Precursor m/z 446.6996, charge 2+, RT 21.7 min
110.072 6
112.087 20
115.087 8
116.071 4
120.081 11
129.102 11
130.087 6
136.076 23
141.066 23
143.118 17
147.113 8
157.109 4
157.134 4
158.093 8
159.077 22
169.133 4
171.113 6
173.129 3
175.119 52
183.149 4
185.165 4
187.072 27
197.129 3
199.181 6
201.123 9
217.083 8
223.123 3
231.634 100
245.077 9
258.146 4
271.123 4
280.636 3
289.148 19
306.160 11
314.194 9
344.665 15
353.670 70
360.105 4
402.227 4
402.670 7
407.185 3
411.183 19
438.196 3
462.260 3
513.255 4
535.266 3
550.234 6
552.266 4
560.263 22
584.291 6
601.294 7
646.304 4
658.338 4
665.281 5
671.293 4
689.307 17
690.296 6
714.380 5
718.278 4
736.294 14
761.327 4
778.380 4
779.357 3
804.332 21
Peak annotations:
- y1 +R, 175.119
- y3 +MR, 462.260
- y4²⁺ +D, 289.148
- y5²⁺ +E, 353.670
- y6²⁺ +D, 411.183
- b2 +AD, 187.072
- b6, 718.278
- y1-H2O, 157.109
- y1-NH3, 158.093
- y2-NH3, 314.194
- y4-NH3, 560.263
- y4-NH3²⁺, 280.636
- y5-NH3, 689.307
- y5-H2O²⁺, 344.665
- y6-NH3, 804.332
- y6-NH3²⁺, 402.670
- a2, 159.077
- internal-DE-CO, 217.083
- internal-DE, 245.077
- internal-DED, 360.105
- immonium R-NH3, 112.087
Likeliest peptide: ADEDMRR
Posterior probability: 0.99
Could also be: none found
Formula: C33H57N13O14S | Monoisotopic mass: 891.3869 Da | Matched intensity: 49% | Bond coverage: 5 of 6 | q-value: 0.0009 | Measured neutral mass: 891.385 Da | Order not fixed by the main ion series: M5-R6

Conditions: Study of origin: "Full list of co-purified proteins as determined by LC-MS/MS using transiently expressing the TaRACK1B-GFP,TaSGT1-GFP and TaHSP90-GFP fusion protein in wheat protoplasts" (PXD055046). Species: Triticum aestivum. The sample: material: protoplasts; genotype: transient expression of TaSGT1-GFP; treatment: bait TaSGT1-GFP; time: 16 h after transfection; extract: immunoprecipitation eluate. The proteins were cleaved with trypsin. Fragmented by HCD.